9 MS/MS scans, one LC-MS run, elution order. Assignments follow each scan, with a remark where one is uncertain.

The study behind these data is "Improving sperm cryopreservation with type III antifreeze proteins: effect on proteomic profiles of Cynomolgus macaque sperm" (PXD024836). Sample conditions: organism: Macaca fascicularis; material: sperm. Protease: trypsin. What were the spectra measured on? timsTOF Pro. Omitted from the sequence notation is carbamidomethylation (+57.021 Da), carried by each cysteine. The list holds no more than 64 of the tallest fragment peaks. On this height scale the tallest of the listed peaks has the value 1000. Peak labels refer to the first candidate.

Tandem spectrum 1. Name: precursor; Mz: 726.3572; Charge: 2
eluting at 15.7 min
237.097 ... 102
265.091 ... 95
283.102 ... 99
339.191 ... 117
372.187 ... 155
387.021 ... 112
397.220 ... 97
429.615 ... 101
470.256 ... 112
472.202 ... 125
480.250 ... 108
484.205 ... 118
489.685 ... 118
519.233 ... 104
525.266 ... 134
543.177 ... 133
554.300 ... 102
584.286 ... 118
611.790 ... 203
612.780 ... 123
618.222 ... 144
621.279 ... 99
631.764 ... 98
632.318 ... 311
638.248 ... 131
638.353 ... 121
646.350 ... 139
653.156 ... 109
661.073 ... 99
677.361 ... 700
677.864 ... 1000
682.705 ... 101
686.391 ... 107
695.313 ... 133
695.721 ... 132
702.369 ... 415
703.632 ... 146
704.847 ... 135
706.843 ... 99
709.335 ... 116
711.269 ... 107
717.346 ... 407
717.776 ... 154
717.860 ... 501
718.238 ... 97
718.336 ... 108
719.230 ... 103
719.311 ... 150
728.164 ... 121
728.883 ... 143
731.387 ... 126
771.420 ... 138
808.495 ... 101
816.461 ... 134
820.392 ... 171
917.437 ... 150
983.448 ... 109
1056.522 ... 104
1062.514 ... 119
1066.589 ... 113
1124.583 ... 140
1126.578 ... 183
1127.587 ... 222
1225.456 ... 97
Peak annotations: 519.233 -> y4, 632.318 -> y5, 731.387 -> y6, 611.790 -> y10^2+, 820.392 -> b7, 1062.514 -> b9, 372.187 -> y3-H2O, 1124.583 -> y10-H3PO4, 677.361 -> precursor-H3PO4^2+, 717.346 -> precursor-H2O^2+, 677.864 -> precursor-H3PO4^2+ isotope
Sequences that fit: {"KTPS[+79.9663]NLVIEENK": "45%", "KT[+79.9663]PSNLVIEENK": "5%"}

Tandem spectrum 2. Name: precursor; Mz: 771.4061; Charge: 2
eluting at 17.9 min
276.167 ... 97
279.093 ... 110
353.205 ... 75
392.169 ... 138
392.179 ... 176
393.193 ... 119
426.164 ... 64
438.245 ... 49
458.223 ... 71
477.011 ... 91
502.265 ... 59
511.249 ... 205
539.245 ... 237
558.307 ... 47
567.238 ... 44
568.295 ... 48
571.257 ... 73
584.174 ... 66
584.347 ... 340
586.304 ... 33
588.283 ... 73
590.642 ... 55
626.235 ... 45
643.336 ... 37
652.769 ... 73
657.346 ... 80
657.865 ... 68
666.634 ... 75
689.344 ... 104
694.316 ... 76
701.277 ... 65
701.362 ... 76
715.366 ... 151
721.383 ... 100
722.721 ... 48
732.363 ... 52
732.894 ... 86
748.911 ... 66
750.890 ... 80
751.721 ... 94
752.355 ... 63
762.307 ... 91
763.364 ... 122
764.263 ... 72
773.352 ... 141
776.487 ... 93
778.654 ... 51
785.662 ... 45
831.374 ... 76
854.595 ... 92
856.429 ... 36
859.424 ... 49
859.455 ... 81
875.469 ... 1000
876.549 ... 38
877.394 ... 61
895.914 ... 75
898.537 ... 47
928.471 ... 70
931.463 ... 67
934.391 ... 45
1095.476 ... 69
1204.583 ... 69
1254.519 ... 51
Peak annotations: 584.347 -> y5, 875.469 -> y8, 438.245 -> y8^2+, 657.346 -> y11^2+, 392.179 -> b3, 539.245 -> b4, 511.249 -> a4, 426.164 -> int(DYF), 588.283 -> int(PGHPQA)
Sequences that fit: {"IDYFKPGHPQALR": "50%"}

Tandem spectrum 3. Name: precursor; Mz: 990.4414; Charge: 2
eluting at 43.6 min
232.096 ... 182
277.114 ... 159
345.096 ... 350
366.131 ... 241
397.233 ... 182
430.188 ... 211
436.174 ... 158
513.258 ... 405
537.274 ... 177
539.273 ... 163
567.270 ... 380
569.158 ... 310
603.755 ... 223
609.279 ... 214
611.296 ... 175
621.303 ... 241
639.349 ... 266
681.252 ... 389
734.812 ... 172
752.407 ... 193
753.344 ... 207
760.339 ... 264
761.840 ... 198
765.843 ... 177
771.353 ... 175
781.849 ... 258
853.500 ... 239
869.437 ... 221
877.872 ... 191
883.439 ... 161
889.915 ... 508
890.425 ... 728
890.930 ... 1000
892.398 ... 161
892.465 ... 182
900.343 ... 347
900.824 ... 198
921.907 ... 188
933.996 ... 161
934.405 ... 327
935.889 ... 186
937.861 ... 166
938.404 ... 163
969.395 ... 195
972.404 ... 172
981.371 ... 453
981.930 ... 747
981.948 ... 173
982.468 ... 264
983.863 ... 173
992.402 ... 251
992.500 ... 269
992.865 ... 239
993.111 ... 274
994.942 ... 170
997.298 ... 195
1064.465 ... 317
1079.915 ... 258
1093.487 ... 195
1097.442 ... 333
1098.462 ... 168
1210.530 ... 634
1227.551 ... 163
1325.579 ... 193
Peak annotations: 609.279 -> y5, 969.395 -> y8, 1097.442 -> y9, 1210.530 -> y10, 1325.579 -> y11, 513.258 -> b5, 883.439 -> b9, 567.270 -> b6-NH3, 753.344 -> b8-NH3, 981.948 -> precursor-NH3^2+
Sequences that fit: {"ILDGNAADLQAECDAFEK": "60%"}

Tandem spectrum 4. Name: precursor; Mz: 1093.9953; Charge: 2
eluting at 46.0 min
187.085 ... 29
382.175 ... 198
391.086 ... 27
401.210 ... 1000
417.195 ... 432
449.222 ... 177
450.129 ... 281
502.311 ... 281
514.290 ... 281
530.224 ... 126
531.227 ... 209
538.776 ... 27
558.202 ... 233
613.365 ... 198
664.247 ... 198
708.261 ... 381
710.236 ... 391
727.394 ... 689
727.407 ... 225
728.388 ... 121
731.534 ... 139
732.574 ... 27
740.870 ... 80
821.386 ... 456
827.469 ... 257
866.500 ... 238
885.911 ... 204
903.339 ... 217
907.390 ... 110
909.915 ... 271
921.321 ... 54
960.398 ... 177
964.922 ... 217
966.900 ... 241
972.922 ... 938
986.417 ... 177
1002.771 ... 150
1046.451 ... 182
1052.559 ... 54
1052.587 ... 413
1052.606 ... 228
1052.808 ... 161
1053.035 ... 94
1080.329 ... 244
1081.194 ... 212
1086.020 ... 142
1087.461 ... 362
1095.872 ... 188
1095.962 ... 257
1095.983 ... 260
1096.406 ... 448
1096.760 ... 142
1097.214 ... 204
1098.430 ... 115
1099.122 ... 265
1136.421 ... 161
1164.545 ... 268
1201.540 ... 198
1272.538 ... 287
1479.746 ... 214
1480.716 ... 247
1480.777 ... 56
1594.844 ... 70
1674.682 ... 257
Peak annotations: 401.210 -> y3, 514.290 -> y4, 613.365 -> y5, 728.388 -> y6, 827.469 -> y7, 1052.587 -> y9, 1479.746 -> y13, 885.911 -> y15^2+, 417.195 -> b4, 708.261 -> b6, 530.224 -> b5-H2O
Sequences that fit: {"ELSSMCPNDTPQVN[+0.9840]VLPER": "80%"}

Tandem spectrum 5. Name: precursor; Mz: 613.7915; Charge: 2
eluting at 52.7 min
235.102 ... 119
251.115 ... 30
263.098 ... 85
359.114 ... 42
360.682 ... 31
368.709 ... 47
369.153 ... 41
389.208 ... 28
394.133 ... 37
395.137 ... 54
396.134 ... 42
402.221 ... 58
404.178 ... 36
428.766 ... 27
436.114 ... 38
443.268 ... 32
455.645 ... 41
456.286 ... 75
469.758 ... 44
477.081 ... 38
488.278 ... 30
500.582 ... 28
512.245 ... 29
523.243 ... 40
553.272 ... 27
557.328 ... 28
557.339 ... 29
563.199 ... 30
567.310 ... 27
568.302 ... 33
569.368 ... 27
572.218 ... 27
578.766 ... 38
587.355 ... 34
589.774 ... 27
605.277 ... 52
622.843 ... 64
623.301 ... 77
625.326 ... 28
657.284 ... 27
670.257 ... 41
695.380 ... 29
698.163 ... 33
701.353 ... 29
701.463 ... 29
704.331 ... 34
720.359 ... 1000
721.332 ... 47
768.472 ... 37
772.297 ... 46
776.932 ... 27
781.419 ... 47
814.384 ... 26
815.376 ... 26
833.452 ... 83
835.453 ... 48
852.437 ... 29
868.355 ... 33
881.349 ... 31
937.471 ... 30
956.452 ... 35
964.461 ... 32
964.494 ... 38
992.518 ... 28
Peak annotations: 389.208 -> y3, 623.301 -> y5, 720.359 -> y6, 360.682 -> y6^2+, 833.452 -> y7, 964.494 -> y8, 263.098 -> b2, 394.133 -> b3, 657.284 -> b6-H2O, 235.102 -> a2, 605.277 -> precursor-NH3^2+
Sequences that fit: {"DFMLPAYVDR": "45%"}

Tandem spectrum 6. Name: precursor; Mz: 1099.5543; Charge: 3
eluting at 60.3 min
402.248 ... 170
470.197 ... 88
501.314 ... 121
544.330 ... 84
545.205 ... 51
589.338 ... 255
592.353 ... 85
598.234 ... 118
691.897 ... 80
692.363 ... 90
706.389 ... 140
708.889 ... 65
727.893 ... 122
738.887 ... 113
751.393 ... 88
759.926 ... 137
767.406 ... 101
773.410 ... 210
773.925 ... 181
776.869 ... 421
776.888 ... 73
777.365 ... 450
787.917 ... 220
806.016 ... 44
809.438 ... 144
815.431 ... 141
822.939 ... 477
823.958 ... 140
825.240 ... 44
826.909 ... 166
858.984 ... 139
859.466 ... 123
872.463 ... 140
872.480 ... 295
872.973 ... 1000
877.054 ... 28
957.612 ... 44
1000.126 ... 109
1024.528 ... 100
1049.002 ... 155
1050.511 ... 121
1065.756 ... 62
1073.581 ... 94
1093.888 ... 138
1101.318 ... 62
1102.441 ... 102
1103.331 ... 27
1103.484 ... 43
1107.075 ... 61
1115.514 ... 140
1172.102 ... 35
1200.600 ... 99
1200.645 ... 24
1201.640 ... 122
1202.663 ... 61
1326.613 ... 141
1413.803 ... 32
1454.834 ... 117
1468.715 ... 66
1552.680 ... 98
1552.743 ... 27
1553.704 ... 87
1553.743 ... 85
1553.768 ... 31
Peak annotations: no assignments
Sequences that fit: not identified

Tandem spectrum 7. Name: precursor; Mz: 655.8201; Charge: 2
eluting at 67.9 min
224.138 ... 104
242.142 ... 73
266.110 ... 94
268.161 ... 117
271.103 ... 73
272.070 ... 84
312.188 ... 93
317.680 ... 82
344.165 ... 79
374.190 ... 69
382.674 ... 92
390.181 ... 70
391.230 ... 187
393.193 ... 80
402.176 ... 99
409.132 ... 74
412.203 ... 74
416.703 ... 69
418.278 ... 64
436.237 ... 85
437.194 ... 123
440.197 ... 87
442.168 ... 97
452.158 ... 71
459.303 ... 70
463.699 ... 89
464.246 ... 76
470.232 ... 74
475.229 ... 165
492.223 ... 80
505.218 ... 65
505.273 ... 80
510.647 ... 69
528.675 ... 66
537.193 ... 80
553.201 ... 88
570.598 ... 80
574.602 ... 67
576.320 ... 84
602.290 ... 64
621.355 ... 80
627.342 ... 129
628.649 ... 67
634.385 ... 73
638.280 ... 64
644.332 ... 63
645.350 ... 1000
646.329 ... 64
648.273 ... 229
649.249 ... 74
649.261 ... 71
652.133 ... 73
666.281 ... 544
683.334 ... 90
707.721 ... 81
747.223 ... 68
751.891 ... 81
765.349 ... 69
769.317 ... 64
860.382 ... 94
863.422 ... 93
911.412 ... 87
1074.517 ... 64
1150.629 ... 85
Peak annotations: 645.350 -> y6, 553.201 -> b4, 666.281 -> b5, 860.382 -> b7, 1074.517 -> b9, 627.342 -> y6-H2O, 648.273 -> b5-H2O, 649.261 -> b5-NH3, 312.188 -> int(PLT), 402.176 -> int(CQL)
Sequences that fit: {"YTCQLPPLTAF": "80%"}

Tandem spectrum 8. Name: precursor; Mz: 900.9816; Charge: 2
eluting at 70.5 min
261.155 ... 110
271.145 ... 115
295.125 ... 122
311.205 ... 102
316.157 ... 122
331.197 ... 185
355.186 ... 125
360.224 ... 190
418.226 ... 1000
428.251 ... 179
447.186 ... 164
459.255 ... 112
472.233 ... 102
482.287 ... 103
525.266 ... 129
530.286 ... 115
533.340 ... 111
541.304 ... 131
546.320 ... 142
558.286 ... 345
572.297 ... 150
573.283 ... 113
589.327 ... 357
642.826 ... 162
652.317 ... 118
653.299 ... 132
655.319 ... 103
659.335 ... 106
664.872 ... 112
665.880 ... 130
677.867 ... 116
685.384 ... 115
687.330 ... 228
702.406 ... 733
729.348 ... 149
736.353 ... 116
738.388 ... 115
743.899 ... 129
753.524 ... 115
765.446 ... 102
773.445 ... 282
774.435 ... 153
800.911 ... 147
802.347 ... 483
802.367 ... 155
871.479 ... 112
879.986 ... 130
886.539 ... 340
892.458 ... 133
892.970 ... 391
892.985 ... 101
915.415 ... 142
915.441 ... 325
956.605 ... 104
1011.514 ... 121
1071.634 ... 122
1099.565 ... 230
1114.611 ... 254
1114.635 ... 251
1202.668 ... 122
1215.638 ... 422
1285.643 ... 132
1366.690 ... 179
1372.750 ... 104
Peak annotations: 331.197 -> y3, 418.226 -> y4, 589.327 -> y5, 702.406 -> y6, 773.445 -> y7, 886.539 -> y8, 1114.635 -> y10, 1372.750 -> y12, 558.286 -> b5, 687.330 -> b6, 802.367 -> b7, 915.441 -> b8, 1099.565 -> b10, 572.297 -> y5-NH3, 685.384 -> y6-NH3, 677.867 -> y12-H2O^2+, 659.335 -> a6, 892.458 -> precursor-NH3^2+
Sequences that fit: {"LAMLEEDLLALK[+43.0058]SPSK": "90%"}
Monoisotopic mass: 1799.9703 Da | Share of listed intensity explained: 43%

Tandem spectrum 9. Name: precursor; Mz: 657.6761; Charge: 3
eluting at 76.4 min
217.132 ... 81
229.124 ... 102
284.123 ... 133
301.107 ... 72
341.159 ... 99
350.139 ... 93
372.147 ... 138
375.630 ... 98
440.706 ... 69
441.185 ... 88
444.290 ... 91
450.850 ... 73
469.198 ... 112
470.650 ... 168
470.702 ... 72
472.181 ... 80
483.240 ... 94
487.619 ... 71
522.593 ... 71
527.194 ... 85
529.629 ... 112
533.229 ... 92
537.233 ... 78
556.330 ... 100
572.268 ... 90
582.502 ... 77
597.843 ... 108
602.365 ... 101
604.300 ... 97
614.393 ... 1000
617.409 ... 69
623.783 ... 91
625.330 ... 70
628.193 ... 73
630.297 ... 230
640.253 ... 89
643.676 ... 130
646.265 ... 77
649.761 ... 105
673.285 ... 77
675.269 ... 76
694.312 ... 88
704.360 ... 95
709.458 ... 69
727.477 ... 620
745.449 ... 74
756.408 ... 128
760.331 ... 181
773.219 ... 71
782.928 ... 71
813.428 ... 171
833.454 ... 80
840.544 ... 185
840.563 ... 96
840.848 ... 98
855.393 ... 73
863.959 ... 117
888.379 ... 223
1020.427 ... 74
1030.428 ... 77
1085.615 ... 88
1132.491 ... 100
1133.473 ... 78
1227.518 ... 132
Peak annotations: 444.290 -> y4, 614.393 -> y6, 727.477 -> y7, 840.563 -> y8, 813.428 -> y15^2+, 863.959 -> y16^2+, 572.268 -> b5, 760.331 -> b7, 888.379 -> b8, 229.124 -> y2-NH3, 597.843 -> y11-NH3^2+, 756.408 -> y14-NH3^2+, 1227.518 -> b11-NH3, 217.132 -> a2, 284.123 -> int(PEG), 372.147 -> int(QDQ)
Sequences that fit: {"MITPEGMQDQLLGIVVAR": "99%"}
Monoisotopic mass: 1970.0329 Da | Share of listed intensity explained: 44% | Termini: one end was not made by the enzyme